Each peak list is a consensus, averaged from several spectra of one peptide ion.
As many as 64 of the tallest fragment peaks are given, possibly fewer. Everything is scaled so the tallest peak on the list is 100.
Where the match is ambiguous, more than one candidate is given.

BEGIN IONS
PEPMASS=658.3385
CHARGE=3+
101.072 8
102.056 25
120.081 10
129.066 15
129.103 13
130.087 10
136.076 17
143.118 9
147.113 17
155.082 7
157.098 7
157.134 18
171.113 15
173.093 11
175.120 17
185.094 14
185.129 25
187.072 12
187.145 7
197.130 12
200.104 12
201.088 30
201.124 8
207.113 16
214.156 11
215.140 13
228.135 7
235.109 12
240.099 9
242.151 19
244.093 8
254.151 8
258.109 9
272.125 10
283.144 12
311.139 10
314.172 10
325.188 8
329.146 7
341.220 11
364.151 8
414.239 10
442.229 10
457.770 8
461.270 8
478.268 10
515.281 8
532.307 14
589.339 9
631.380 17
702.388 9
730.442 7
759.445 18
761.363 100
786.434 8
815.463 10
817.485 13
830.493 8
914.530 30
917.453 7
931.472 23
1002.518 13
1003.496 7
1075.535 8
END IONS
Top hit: QIVLNC(cam)GEE(ox)PSVVANTVK, probability 99%
Calculated mass: 1971.9935 Da; Intensity explained: 25%; Source protein: Chaperonin GroEL (groEL, P0A6F5); Organism: Escherichia coli; Residues the ladder does not order: Q1-I2, L4-E9, N15-V17
Peak annotations: 101.072 = a1 | 102.056 = E immonium | 129.103 = y1-H2O | 130.087 = y1-NH3 | 147.113 = y1 | 214.156 = a2 | 242.151 = b2 | 341.220 = b3 | 457.770 = y9^2 | 461.270 = y4 | 515.281 = y5-NH3 | 532.307 = y5 | 631.380 = y6 | 730.442 = y7 | 817.485 = y8 | 914.530 = y9

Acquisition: The analysed material came from Escherichia coli. Fragmented using HCD.